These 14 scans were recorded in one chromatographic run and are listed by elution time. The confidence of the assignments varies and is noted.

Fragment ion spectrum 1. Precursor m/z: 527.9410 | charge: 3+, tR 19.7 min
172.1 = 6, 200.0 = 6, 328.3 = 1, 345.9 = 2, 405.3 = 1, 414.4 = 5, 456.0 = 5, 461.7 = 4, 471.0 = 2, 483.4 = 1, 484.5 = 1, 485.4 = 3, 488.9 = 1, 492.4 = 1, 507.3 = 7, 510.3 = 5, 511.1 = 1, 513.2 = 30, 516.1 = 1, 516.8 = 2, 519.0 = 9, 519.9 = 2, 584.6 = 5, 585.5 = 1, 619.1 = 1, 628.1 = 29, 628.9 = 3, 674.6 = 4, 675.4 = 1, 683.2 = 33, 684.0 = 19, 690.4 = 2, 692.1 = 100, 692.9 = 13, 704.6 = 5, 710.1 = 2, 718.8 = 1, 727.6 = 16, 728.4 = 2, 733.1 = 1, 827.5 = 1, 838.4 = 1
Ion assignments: 414.4 (y(7)^2), 584.6 (y(10)^2 +NLI), 628.1 (y(11)^2 +S), 692.1 (y(12)^2 +Q), 727.6 (y(13)^2 +A), 485.4 (y(13)^3), 200.0 (b(2) +(+57.02)-AA), 704.6 (b(13)^2), 172.1 (a(2)), 683.2 (y(12)-H2O^2 or y(12)-NH3^2)
Match: (+57.02)-AAQSNLIHSNKADR [85%] or something unlisted [15%]
Explained intensity: 61%
Organism: Staphylococcus aureus
Precursor neutral mass: 1580.801 Da

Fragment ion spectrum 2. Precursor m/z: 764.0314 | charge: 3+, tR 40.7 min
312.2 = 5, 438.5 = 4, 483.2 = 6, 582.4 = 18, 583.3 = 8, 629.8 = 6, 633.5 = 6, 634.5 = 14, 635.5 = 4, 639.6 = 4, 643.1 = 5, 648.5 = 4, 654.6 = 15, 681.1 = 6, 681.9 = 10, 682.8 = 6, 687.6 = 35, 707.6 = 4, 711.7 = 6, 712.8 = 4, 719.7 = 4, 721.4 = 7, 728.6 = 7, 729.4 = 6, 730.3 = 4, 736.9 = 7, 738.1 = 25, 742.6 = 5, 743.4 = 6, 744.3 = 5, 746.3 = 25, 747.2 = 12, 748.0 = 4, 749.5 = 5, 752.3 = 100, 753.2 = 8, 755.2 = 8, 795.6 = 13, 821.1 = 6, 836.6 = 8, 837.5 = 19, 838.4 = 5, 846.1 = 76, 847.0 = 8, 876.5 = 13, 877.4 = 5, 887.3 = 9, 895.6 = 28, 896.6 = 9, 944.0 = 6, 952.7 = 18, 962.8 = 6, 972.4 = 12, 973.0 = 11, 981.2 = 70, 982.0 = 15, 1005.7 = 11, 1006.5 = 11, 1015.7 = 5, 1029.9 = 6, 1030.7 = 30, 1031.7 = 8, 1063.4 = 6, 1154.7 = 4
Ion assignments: 876.5 (y(7)), 1005.7 (y(8) +E), 681.1 (y(11)^2 +KNL), 738.1 (y(12)^2 +N), 795.6 (y(13)^2 +D), 846.1 (y(14)^2 +T), 895.6 (y(15)^2 +V), 952.7 (y(16)^2 +N), 981.2 (y(17)^2 +G), 654.6 (y(17)^3), 1030.7 (y(18)^2 +V), 687.6 (y(18)^3), 312.2 (b(3)-H2O), 483.2 (b(5)-H2O), 582.4 (b(6)-H2O), 634.5 (b(12)-H2O^2 or b(17)^3), 877.4 (y(7) M+1)
Match: ETVGNVTDNKNLENEGK(+57.02)EDK [30%] or ETVGNVTDNKNLENEGKE(+57.02)DK [20%] or ETVGNVTDNKNLENEGKED(+57.02)K [15%] or ETVGNVTDNKNLENE(+57.02)GKEDK [5%] or something unlisted [30%]
These differ only in where the modification sits.
Precursor neutral mass: 2289.072 Da

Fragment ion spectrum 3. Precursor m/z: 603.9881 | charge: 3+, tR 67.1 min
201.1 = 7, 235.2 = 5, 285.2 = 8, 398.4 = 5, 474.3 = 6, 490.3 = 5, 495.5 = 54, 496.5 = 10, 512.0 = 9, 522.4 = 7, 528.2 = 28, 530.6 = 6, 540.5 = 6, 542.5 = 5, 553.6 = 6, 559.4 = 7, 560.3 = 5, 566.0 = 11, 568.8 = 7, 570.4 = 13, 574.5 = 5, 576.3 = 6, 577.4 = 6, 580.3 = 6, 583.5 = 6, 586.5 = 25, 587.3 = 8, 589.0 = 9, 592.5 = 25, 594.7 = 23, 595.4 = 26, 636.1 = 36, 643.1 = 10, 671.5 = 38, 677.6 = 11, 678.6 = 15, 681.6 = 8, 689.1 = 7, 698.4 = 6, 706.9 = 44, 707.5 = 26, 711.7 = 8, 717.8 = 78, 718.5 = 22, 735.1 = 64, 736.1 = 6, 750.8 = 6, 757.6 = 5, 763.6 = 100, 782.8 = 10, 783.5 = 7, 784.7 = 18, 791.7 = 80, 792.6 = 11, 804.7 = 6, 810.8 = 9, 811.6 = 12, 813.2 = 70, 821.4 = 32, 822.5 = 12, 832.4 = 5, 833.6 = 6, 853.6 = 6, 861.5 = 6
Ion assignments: 718.5 (y(5)), 636.1 (y(11)^2), 671.5 (y(12)^2 +A), 706.9 (y(13)^2 +A), 763.6 (y(14)^2 +L), 813.2 (y(15)^2 +V), 285.2 (b(3) +GQV), 398.4 (b(4) +L), 540.5 (b(6) +AA), 832.4 (b(16)^2)
Match: GQVLAAPGSITPH(+57.02)TEFK [50%] or GQVLAAPGSITPHTE(+57.02)FK [20%] or something unlisted [30%]
These differ only in where the modification sits.
Precursor neutral mass: 1808.942 Da

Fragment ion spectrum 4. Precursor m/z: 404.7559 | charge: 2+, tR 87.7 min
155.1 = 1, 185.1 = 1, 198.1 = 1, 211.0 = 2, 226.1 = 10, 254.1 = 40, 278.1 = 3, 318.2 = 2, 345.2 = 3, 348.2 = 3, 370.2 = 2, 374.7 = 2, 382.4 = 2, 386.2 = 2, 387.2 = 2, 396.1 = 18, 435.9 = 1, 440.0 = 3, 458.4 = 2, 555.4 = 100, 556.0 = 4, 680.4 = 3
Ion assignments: 345.2 (y(3) +GLR), 555.4 (y(5) +PI), 278.1 (y(5)^2), 254.1 (b(2) +(+26.02)-IN), 226.1 (a(2))
Match: (+26.02)-INPIGLR [75%] or something unlisted [25%]
Precursor neutral mass: 807.497 Da

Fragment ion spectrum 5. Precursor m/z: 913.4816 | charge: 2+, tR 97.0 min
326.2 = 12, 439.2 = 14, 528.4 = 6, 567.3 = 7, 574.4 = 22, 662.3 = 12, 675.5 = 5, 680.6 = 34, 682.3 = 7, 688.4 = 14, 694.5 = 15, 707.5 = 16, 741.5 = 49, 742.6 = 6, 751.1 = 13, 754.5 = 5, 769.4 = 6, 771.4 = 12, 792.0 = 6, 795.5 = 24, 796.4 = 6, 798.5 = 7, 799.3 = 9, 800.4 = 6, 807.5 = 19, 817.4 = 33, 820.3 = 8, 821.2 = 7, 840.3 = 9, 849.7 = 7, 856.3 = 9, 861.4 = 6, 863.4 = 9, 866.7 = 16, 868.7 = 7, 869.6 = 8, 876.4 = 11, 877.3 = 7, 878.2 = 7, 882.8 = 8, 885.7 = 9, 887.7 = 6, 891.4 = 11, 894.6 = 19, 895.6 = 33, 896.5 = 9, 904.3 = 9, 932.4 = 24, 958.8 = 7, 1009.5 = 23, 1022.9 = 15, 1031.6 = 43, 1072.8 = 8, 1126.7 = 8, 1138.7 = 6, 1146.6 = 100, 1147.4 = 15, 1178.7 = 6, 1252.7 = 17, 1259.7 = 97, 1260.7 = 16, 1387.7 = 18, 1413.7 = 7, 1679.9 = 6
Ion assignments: 574.4 (y(6)), 688.4 (y(7) +N), 817.4 (y(8) +E), 932.4 (y(9) +D), 1031.6 (y(10) +V), 1146.6 (y(11) +D), 1259.7 (y(12) +L), 1387.7 (y(13) +K), 694.5 (y(13)^2), 751.1 (y(14)^2 +L), 807.5 (y(15)^2 +I), 326.2 (b(3) +(+26.02)-ADI), 439.2 (b(4) +L), 567.3 (b(5) +K), 680.6 (b(6) +L), 795.5 (b(7) +D), 894.6 (b(8) +V), 1009.5 (b(9) +D), 1138.7 (b(10) +E), 1252.7 (b(11) +N), 675.5 (b(12)^2 +P), 769.4 (b(14)^2 +ST), 1679.9 (b(16) +AA), 798.5 (y(15)-H2O^2), 796.4 (b(7) M+1), 1147.4 (y(11) M+1), 1260.7 (y(12) M+1)
Match: (+26.02)-ADILKLDVDENPSTAAK [75%] or something unlisted [25%]
Precursor neutral mass: 1824.949 Da

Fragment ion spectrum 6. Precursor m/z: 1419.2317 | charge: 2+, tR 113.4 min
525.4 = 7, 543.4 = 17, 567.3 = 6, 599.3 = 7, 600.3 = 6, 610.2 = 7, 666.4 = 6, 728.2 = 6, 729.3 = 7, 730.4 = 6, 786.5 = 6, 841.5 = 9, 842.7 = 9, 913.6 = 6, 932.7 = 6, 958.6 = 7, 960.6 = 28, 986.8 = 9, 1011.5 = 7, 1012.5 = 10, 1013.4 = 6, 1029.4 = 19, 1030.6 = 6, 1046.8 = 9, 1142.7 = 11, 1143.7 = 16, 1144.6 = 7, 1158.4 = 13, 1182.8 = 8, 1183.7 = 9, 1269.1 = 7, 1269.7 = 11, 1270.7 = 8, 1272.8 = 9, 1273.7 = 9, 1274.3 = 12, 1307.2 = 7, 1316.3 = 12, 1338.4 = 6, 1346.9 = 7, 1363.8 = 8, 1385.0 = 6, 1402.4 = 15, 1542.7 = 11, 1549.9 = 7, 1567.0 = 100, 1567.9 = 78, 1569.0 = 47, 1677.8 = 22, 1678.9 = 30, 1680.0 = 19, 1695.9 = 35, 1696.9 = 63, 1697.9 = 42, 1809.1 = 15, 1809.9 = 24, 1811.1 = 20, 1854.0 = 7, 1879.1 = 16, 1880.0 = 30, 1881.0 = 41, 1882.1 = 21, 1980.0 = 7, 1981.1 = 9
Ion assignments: 543.4 (y(5)), 786.5 (y(8) +GGE), 986.8 (y(10) +LS), 1182.8 (y(12) +PV), 1269.7 (y(13) +S), 1567.0 (y(16) +PEA), 1695.9 (y(17) +E), 1809.1 (y(18) +I), 1880.0 (y(19) +A), 1046.8 (y(21)^2 +IV), 958.6 (b(8)), 1029.4 (b(9) +A), 1142.7 (b(10) +I), 525.4 (y(5)-H2O), 1549.9 (y(16)-NH3), 1677.8 (y(17)-H2O), 1678.9 (y(17)-NH3), 599.3 (b(5)-H2O), 841.5 (b(7)-H2O), 842.7 (b(7)-NH3), 1011.5 (b(9)-H2O), 1012.5 (b(9)-NH3), 1013.4 (b(9)-NH3 M+1), 1030.6 (b(9) M+1), 1270.7 (y(13) M+1), 1567.9 (y(16) M+1), 1680.0 (y(17)-NH3 M+1), 1881.0 (y(19) M+1)
Match: EYPNIEIVAIEPEASPVLSGGEPGPHK(+8.01) [90%]
Explained intensity: 52%
Organism: Staphylococcus aureus
Precursor neutral mass: 2836.449 Da

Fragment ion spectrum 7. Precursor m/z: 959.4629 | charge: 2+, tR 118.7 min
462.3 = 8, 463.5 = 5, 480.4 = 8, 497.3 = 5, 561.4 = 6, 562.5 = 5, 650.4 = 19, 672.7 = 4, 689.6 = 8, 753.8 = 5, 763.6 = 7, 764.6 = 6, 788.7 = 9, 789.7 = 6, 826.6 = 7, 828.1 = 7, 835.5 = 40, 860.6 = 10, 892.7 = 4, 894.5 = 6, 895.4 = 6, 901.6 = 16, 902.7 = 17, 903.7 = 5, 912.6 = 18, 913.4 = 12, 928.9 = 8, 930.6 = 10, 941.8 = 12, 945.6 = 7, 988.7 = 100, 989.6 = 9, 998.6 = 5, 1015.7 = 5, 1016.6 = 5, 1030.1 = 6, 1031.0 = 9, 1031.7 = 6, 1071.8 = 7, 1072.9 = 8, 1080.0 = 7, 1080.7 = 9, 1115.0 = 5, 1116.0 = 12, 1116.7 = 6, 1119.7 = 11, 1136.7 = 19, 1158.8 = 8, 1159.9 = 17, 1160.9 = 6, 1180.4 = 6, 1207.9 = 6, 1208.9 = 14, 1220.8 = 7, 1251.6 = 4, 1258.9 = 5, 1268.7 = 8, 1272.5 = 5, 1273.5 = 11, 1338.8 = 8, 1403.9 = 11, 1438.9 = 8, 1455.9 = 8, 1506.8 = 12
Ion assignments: 480.4 (y(4)), 650.4 (y(6) +GL), 763.6 (y(7) +I), 988.7 (y(9) +PQ), 1119.7 (y(10) +M), 1220.8 (y(11) +T), 1506.8 (y(14) +N(+0.98)GN), 835.5 (y(15)^2 +Y), 930.6 (b(8)), 1268.7 (b(11) +PQI), 1438.9 (b(13) +GL), 462.3 (y(4)-H2O), 1251.6 (b(11)-NH3), 989.6 (y(9) M+1)
Match: TFYN(+0.98)GNTMPQIGLGTFR [75%] or TFYNGN(+0.98)TMPQIGLGTFR [25%]
These differ only in where the modification sits.
Organism: Staphylococcus aureus
Precursor neutral mass: 1916.911 Da

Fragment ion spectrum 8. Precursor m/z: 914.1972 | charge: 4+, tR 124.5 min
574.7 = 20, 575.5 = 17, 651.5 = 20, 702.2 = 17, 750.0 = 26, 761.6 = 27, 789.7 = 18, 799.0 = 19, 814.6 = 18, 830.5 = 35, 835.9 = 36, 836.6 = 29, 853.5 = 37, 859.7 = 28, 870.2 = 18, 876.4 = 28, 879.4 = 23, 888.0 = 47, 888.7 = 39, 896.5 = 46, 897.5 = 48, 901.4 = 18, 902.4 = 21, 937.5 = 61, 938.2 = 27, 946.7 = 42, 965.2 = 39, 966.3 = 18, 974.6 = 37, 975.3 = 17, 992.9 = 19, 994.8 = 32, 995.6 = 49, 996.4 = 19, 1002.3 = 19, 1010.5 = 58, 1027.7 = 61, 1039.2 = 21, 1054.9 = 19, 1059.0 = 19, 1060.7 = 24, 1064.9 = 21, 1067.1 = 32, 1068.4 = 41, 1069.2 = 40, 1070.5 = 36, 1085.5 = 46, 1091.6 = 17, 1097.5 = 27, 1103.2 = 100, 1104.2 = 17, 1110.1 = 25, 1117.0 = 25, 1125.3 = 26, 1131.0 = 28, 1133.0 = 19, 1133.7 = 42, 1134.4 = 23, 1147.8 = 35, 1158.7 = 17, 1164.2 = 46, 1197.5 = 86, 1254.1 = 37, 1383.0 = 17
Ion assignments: 761.6 (y(6)), 946.7 (y(8) +GQ), 1060.7 (y(9) +N), 835.9 (y(21)^3), 888.0 (b(16)^2), 937.5 (b(17)^2 +V), 994.8 (b(18)^2 +D), 1068.4 (b(19)^2 +F), 1133.0 (b(20)^2 +E), 1197.5 (b(21)^2 +Q), 1383.0 (b(25)^2), 965.2 (b(26)^3 +Q), 574.7 (b(11)^2 or y(10)^2)
Match: SIEAHPNATVQFNHEVVDFEQLSNGQWEVTVK isolated at M+1 [50%] or SIEAHPNATVQFNHEVVDFEQ(+0.98)LSNGQWEVTVK [10%] or SIEAHPNATVQFN(+0.98)HEVVDFEQLSNGQWEVTVK [5%] or SIEAHPN(+0.98)ATVQFNHEVVDFEQLSNGQWEVTVK [5%] or something unlisted [30%]
Precursor neutral mass: 3652.760 Da (M+1 peak)

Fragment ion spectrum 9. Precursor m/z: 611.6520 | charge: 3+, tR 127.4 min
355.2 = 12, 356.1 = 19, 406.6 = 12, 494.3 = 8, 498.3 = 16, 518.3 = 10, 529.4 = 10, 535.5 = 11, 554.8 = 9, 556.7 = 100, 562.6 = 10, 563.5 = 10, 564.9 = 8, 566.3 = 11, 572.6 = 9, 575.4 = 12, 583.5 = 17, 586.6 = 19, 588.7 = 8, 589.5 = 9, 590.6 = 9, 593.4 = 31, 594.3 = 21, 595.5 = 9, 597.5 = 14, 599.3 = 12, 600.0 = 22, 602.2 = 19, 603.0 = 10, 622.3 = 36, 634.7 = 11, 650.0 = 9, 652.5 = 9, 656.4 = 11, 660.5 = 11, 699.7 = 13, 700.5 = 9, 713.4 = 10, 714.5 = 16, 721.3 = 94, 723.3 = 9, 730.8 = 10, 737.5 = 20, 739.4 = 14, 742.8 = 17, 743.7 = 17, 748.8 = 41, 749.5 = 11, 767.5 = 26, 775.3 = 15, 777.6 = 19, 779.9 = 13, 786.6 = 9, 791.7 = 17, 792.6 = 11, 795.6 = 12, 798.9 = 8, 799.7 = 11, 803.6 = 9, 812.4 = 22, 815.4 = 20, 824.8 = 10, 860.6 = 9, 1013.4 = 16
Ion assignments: 535.5 (y(5)), 622.3 (y(6) +S), 721.3 (y(7) +V), 795.6 (y(15)^2), 713.4 (b(6)), 812.4 (b(7) +V), 1013.4 (b(9) +SN), 556.7 (b(10)^2 +V), 650.0 (b(12)^2 +VS), 723.3 (b(13)^2 +F), 779.9 (b(14)^2 +L), 815.4 (b(15)^2 +A), 355.2 (b(3)-NH3)
Match: (+57.02)-VSQPEDVSNVVSFLAGK [30%] or something unlisted [70%]
Precursor neutral mass: 1831.934 Da

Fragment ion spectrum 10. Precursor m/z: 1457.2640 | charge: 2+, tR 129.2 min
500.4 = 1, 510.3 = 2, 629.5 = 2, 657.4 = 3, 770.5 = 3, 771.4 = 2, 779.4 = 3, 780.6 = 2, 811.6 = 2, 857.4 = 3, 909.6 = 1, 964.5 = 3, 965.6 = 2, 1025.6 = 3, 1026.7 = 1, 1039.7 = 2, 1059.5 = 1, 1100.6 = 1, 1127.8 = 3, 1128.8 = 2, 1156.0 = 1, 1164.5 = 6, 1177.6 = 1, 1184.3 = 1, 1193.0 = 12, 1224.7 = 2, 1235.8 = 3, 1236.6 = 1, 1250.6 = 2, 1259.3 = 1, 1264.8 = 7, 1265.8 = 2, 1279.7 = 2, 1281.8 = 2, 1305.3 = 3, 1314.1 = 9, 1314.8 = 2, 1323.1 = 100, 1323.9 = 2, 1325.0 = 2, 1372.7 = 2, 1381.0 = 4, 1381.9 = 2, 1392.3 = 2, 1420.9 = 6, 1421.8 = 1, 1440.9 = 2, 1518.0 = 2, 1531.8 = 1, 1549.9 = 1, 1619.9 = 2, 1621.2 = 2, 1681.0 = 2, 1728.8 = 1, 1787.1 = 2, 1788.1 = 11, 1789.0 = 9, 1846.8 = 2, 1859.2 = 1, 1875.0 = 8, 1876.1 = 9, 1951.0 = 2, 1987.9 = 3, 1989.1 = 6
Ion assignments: 964.5 (y(9)), 1127.8 (y(10) +Y), 1264.8 (y(11) +H), 1420.9 (y(13) +GV), 1619.9 (y(15) +AQ), 1788.1 (y(17) +PA), 1875.0 (y(18) +S), 1987.9 (y(19) +I), 1164.5 (y(22)^2 +PIE), 1193.0 (y(23)^2 +G), 1323.1 (y(25)^2 +PY), 1787.1 (b(17)), 1314.1 (y(25)-H2O^2), 1989.1 (b(19)-H2O), 965.6 (y(9) M+1), 1128.8 (y(10) M+1), 1265.8 (y(11) M+1), 1421.8 (y(13) M+1), 1789.0 (y(17) M+1), 1876.1 (y(18) M+1)
Match: (+57.02)-IVPYGPIEISPAAQGVHYGQSVFEGLK [35%] or something unlisted [65%]
Precursor neutral mass: 2912.513 Da

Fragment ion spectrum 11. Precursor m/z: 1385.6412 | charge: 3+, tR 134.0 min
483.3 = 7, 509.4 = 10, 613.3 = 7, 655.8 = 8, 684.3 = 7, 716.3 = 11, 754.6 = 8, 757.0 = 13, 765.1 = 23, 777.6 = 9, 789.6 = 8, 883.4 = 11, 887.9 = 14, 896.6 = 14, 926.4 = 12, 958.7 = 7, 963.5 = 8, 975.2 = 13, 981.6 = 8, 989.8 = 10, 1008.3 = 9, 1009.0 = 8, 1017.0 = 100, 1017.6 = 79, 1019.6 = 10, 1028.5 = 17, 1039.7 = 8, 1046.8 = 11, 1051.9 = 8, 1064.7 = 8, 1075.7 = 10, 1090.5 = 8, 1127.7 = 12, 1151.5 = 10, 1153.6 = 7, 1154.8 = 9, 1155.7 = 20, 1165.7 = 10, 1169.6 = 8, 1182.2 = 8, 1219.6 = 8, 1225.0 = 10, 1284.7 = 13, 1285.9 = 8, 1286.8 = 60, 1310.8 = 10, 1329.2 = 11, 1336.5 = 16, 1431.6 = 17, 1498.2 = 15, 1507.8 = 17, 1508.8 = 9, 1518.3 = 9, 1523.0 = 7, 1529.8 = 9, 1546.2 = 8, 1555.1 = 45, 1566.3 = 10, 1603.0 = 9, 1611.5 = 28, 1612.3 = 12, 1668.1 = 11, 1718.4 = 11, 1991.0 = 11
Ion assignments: 613.3 (y(5)), 926.4 (y(8) +ISL), 1169.6 (y(10) +DQ), 1529.8 (y(13) +VFN), 1017.0 (y(17)^2), 1225.0 (y(21)^2), 1498.2 (y(26)^2), 1555.1 (y(27)^2 +L), 1611.5 (y(28)^2 +I), 1668.1 (y(29)^2 +L), 1718.4 (y(30)^2 +T), 1151.5 (y(10)-H2O), 1064.7 (y(18)-H2O^2), 1431.6 (y(25)-H2O^2), 1028.5 (b(9)-H2O), 716.3 (y(18)^3 or y(12)^2)
Match: SNIEC(+57.02)DTLILDNESTSDTIPYNEVFNDQISLEHEAK isolated at M+1 [90%]
Explained intensity: 34%
Organism: Staphylococcus aureus
Precursor neutral mass: 4153.902 Da (M+1 peak)

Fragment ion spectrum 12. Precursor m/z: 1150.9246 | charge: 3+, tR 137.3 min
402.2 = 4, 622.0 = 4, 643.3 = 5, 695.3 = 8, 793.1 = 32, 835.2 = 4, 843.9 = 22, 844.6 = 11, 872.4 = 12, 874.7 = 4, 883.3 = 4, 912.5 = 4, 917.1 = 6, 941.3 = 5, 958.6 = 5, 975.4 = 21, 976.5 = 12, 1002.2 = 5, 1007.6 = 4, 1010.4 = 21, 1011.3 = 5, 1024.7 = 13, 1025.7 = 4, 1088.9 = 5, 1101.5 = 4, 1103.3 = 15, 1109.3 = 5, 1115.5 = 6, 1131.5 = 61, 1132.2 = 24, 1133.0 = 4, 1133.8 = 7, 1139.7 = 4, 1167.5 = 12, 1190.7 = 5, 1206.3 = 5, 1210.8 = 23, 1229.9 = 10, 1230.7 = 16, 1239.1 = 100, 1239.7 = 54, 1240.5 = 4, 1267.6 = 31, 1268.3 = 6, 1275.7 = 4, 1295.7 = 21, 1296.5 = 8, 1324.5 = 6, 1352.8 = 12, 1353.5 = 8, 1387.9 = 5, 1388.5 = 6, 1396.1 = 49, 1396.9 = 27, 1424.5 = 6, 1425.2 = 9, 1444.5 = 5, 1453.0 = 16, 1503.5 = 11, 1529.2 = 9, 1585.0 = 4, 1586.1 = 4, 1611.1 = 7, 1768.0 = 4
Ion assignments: nothing assigned
Match: no peptide assigned
Precursor neutral mass: 3449.752 Da

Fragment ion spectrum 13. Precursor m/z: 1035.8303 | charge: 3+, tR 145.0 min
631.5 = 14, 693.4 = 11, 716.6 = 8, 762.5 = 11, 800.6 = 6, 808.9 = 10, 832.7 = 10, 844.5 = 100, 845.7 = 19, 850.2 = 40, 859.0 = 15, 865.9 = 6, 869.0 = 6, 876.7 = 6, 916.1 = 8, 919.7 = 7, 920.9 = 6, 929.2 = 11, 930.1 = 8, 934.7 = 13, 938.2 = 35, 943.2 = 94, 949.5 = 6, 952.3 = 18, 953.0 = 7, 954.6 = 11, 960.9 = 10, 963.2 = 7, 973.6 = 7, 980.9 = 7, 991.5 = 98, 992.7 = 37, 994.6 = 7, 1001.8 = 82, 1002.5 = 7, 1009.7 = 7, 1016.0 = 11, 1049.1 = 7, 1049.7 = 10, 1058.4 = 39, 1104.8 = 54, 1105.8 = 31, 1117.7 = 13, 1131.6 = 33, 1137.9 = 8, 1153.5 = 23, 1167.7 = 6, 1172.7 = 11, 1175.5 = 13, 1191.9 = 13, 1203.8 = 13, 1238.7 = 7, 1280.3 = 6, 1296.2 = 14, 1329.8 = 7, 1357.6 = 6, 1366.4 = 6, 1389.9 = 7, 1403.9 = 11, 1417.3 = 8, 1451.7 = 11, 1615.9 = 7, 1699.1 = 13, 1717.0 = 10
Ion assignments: 844.5 (y(8)), 991.5 (y(9) +F), 1104.8 (y(10) +I), 1203.8 (y(11) +V), 1389.9 (y(12) +W), 1172.7 (y(20)^2), 1403.9 (y(24)^2), 631.5 (b(5)), 762.5 (b(6) +M), 1175.5 (b(9) +YLH), 1615.9 (b(13)), 1717.0 (b(14) +T), 859.0 (b(14)^2), 952.3 (b(15)^2 +W), 1001.8 (b(16)^2 +V), 1058.4 (b(17)^2 +I), 1131.6 (b(18)^2 +F), 1451.7 (b(24)^2), 850.2 (b(14)-H2O^2), 943.2 (b(15)-H2O^2), 1049.1 (b(17)-H2O^2), 845.7 (y(8) M+1), 992.7 (y(9) M+1), 1105.8 (y(10) M+1)
Match: (+57.02)-IEESDMYLHPDLDTWVIFPWTAGQGK [30%] or something unlisted [70%]
Precursor neutral mass: 3104.469 Da

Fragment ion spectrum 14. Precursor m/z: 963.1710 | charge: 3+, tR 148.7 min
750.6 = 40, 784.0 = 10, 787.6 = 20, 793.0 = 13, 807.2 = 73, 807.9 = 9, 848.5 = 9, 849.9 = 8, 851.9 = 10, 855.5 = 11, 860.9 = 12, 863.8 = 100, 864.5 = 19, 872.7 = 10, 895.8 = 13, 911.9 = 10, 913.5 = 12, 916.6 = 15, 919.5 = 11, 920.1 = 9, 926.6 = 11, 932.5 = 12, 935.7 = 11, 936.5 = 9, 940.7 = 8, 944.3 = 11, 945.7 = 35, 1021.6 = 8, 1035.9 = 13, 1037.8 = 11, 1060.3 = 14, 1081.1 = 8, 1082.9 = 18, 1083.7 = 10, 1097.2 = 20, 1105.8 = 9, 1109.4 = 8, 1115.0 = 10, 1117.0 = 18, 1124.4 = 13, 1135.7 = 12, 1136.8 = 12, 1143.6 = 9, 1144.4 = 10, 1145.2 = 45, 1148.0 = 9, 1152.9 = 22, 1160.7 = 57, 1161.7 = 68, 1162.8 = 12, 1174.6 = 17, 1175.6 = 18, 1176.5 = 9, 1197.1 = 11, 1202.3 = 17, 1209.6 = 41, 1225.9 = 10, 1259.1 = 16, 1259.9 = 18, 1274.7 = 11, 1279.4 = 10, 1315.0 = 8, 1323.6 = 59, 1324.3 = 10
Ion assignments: 787.6 (y(6)), 1160.7 (y(9) +PYL), 1174.6 (b(10)), 750.6 (b(13)^2 +PID), 807.2 (b(14)^2 +L), 863.8 (b(15)^2 +L), 911.9 (b(16)^2 +P), 1197.1 (b(20)^2)
Match: LSNEHDHLDIPIDLLPYLFFQFAK isolated at M+2 [80%] or something unlisted [20%]
Precursor neutral mass: 2886.491 Da (M+2 peak)

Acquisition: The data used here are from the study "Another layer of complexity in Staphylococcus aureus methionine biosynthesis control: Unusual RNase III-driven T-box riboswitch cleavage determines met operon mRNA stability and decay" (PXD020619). Organism: Staphylococcus aureus subsp. aureus str. Newman. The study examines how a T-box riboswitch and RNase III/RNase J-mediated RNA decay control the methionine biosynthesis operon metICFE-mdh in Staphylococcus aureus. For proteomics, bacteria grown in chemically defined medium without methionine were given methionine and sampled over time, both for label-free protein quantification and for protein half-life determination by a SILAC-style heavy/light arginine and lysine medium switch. Cleavage enzyme: trypsin. Peptide fragmentation: CID. Low-resolution MS/MS; allow 0.5 m/z on fragment masses.